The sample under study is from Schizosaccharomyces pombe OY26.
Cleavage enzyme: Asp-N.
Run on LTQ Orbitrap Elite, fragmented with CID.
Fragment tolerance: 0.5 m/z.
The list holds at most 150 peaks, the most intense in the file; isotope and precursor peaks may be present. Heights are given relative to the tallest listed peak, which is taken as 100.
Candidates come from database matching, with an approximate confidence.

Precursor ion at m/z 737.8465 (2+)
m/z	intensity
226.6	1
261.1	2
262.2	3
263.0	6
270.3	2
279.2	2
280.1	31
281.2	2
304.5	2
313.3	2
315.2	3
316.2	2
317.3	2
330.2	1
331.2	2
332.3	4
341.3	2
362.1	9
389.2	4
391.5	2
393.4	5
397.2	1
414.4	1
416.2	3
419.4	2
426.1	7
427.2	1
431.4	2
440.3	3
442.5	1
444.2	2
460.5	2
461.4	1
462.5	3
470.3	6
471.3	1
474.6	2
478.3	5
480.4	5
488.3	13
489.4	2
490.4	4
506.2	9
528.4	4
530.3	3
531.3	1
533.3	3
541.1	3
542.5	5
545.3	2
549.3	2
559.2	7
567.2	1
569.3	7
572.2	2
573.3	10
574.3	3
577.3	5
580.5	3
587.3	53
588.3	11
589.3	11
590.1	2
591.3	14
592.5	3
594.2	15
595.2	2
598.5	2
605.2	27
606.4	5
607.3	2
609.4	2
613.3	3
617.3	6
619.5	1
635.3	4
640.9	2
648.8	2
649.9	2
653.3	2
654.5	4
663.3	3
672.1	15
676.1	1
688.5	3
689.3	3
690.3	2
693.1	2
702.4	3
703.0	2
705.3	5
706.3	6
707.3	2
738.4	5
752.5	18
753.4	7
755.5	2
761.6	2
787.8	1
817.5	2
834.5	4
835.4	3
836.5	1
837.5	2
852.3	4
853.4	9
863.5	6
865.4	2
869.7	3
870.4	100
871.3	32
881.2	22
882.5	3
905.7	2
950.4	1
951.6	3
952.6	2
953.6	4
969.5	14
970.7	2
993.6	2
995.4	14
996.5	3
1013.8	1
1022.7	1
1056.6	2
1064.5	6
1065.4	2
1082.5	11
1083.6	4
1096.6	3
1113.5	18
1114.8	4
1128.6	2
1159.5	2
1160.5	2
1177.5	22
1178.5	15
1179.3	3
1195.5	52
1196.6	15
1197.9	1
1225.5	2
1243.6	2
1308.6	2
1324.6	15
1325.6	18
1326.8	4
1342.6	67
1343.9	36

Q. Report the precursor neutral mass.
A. 1473.678 Da [(m/z − 1.00728) × 2].

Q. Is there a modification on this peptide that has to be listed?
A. Modifications to report: none.

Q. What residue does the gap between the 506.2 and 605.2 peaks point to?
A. A residue mass of 99.1, that of valine (V), matches the observed gap of 99.0.

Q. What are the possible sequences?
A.
  DVFGSVFENSLFN | almost certain, 99%

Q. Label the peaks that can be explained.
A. 263.0 -> y2-NH3+ | 280.1 -> y2+ | 362.1 -> b3+ | 488.3 -> b5-H2O+ | 489.4 -> b5-H2O+ iso1 | 506.2 -> b5+ | 587.3 -> b6-H2O+ | 588.3 -> b6-H2O+ iso1 | 594.2 -> y5+ | 595.2 -> y5+ iso1 | 605.2 -> b6+ | 606.4 -> b6+ iso1 | 705.3 -> y6-H2O+ | 706.3 -> y6-NH3+ | 707.3 -> y6-NH3+ iso1 | 752.5 -> b7+ | 753.4 -> b7+ iso1 | 852.3 -> y7-H2O+ | 853.4 -> y7-NH3+ or a8+ | 870.4 -> y7+ | 871.3 -> y7+ iso1 | 881.2 -> b8+ | 969.5 -> y8+ | 995.4 -> b9+ | 996.5 -> b9+ iso1 | 1064.5 -> b10-H2O+ | 1082.5 -> b10+ | 1083.6 -> b10+ iso1 | 1113.5 -> y10+ | 1177.5 -> b11-H2O+ | 1195.5 -> b11+ | 1196.6 -> b11+ iso1 | 1324.6 -> b12-H2O+ | 1325.6 -> b12-NH3+ | 1342.6 -> b12+

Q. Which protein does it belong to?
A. V-type proton ATPase catalytic subunit A (vma1, P31406), residues 158 to 170.

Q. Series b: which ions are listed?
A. b3, b5, b6, b7, b8, b9, b10, b11 and b12.

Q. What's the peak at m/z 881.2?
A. The signal at m/z 881.2 is annotated b8+: the first 8 residues (DVFGSVFE), charge 1+.